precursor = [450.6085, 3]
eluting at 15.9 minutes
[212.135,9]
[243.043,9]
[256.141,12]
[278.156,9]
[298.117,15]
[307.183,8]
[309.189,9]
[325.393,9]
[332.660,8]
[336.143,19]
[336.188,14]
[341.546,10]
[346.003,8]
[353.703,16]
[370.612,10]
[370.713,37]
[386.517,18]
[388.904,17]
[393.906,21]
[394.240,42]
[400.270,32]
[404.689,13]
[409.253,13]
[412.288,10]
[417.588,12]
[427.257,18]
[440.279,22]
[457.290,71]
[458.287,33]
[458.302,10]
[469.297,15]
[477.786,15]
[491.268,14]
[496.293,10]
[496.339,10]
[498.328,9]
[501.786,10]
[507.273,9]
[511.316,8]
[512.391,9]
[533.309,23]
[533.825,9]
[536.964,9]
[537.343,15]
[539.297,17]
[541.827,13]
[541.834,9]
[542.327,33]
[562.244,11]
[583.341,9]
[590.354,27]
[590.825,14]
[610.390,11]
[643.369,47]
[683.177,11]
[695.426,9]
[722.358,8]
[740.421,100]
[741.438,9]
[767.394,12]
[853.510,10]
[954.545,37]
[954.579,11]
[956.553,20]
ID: VAPKTLPWGPKR [very high, 99%]
Modified residues: none | Precursor mass error: +4.2 ppm | Share of listed intensity explained: 44% | Bond coverage: 9 of 11 | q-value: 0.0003
Fragment annotation:
m/z 400.270: y3
m/z 457.290: y4
m/z 643.369: y5
m/z 740.421: y6
m/z 370.713: y6²⁺
m/z 853.510: y7
m/z 427.257: y7²⁺
m/z 954.545: y8
m/z 477.786: y8²⁺
m/z 541.827: y9²⁺
m/z 590.354: y10²⁺
m/z 393.906: y10³⁺
m/z 417.588: y11³⁺
m/z 610.390: b6
m/z 533.309: y9-NH3²⁺
m/z 537.343: int. PKTLP

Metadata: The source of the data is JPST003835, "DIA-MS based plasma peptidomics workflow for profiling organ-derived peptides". The biological source of the sample is Mus musculus. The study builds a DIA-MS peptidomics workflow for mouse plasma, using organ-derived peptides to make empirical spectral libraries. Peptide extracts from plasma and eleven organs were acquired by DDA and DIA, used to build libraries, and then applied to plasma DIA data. The sample: material: pancreas; extract: endogenous peptide extract. Undigested sample; no protease applied. The mass spectrometer used for acquisition was timsTOF HT.